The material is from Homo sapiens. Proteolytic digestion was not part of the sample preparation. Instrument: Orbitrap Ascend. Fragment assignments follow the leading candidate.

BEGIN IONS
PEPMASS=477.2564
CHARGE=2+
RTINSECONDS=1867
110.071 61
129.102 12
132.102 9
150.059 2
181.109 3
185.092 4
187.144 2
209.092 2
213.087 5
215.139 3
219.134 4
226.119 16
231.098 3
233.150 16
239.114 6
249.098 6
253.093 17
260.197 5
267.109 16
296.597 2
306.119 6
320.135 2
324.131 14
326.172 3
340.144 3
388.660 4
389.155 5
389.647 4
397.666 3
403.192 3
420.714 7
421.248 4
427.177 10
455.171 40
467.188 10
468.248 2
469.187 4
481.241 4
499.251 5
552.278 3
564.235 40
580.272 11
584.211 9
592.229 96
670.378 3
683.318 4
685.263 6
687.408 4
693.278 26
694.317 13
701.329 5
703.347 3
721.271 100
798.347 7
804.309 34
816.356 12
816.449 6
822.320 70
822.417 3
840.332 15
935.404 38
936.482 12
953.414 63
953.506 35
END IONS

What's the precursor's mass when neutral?
The neutral mass is 952.498 Da, from (m/z − 1.00728) × 2.

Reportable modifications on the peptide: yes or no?
Nope.

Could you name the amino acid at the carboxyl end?
Leucine or isoleucine, written L/I.

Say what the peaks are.
mz,ion
132.102,y1
260.197,y2
687.408,y6
816.449,y7
267.109,b2
467.188,b4
580.272,b5
694.317,b6
822.417,b7
670.378,y6-NH3
249.098,b2-H2O
320.135,b3-H2O
403.192,b7-NH3++
239.114,a2
552.278,a5
468.248,precursor-H2O++
953.506,precursor
110.071,immonium H

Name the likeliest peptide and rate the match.
HEAEINKL - 99%
Probable co-eluting peptide: HDAMHETL/2 at m/z 477.21, with y2 233.150, b2 253.093, b3 324.131, b4 455.171, y4 499.251, b5 592.229, y6 701.329, b6 721.271, y7 816.356, b7 822.320